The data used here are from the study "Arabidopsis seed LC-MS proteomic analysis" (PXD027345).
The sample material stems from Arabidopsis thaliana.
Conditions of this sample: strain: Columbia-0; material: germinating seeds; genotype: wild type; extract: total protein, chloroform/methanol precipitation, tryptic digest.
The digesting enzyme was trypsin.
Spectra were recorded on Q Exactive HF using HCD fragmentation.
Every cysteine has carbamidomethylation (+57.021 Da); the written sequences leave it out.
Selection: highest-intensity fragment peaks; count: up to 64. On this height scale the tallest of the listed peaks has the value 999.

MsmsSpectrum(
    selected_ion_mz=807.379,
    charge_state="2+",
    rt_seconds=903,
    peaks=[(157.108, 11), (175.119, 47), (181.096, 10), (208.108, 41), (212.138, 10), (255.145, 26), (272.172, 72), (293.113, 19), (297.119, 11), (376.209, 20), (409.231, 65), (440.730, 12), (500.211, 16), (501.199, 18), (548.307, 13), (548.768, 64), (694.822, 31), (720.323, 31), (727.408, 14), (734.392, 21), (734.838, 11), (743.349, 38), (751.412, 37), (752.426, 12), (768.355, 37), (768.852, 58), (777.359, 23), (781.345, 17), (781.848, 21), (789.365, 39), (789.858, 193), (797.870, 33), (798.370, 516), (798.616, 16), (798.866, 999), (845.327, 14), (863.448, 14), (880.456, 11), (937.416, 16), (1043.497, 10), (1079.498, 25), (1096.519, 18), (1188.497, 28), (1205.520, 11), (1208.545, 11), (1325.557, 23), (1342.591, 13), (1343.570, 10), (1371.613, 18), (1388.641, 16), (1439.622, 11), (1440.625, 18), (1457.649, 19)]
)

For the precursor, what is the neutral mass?
It comes to 1612.743 Da, via (m/z − 1.00728) × 2.

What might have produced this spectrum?
QPYESEEWRHPR (0.99)

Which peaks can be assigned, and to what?
798.866 (precursor-NH3^2); 798.370 (precursor-H2O^2); 272.172 (y2); 409.231 (y3); 548.768 (y8^2); 175.119 (y1); 208.108 (b2-H2O); 743.349 (y11^2); 751.412 (y5); 720.323 (b11^2); 694.822 (y10^2); 1188.497 (b9-NH3); 255.145 (y2-NH3); 1079.498 (y8-NH3); 1325.557 (b10-NH3); 734.392 (y5-NH3); 293.113 (int YE); 501.199 (b4-NH3); 1371.613 (y10-NH3); 1388.641 (y10); 500.211 (b4-H2O); 845.327 (b7-H2O); 548.307 (y4-NH3); 1342.591 (b10); 440.730 (y6^2); 157.108 (y1-H2O); 734.838 (y11-NH3^2); 1208.545 (y9-NH3); 1205.520 (b9); 880.456 (y6)

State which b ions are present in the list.
b9, b10 and b11.

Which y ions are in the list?
y1, y2, y3, y5, y6, y8, y10 and y11.

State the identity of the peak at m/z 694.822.
The peak at m/z 694.822 is assigned to y10^2, which represents the last 10 residues (YESEEWRHPR), charge 2+.

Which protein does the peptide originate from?
12S seed storage protein CRC (CRC, Q96318), residues 317 to 328; number of other genes with the same peptide: 1.